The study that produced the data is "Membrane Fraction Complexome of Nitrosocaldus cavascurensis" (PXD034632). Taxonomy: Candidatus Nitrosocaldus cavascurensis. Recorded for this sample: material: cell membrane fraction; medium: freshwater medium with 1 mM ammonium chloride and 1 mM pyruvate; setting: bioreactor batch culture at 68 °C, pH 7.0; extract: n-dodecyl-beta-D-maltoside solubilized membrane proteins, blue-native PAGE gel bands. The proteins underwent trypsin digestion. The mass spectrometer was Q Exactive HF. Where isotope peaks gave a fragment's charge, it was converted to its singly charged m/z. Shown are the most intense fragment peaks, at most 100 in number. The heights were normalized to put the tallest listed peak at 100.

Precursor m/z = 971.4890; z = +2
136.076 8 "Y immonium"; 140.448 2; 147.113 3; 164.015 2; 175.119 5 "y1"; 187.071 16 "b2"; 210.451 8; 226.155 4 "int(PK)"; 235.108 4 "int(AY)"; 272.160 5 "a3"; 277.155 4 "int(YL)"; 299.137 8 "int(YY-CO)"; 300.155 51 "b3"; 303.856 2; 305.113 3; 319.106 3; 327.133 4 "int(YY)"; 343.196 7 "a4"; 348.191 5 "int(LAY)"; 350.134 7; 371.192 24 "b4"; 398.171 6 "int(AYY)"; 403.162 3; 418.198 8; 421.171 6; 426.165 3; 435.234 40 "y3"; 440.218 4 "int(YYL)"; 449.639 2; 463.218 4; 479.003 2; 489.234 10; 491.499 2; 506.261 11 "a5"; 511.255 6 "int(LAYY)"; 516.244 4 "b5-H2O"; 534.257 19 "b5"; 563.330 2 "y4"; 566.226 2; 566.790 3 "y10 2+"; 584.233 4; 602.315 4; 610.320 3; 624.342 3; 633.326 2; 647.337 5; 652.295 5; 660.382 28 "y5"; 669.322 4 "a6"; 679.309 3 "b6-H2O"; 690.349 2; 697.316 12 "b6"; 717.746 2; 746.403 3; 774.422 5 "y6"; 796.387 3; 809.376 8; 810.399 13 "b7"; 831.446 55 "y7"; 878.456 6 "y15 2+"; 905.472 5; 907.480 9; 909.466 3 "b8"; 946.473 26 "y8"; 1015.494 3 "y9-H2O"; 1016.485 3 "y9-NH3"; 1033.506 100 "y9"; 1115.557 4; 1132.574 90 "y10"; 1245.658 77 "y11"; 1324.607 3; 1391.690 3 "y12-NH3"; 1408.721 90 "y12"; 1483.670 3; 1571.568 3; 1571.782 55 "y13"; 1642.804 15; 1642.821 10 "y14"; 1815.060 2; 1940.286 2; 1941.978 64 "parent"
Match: GELAYYLVSDGNPKPYR
Certainty: 99%
Molecular formula: C89H132N22O27
Calculated monoisotopic mass: 1940.9632 Da
Error: +0.1 ppm
Matched intensity: 85%
Cleavages seen: 14 of 16
Source protein: NADH-quinone oxidoreductase subunit D (nuoD, A0A2K5AP99)
Taxon: Candidatus Nitrosocaldus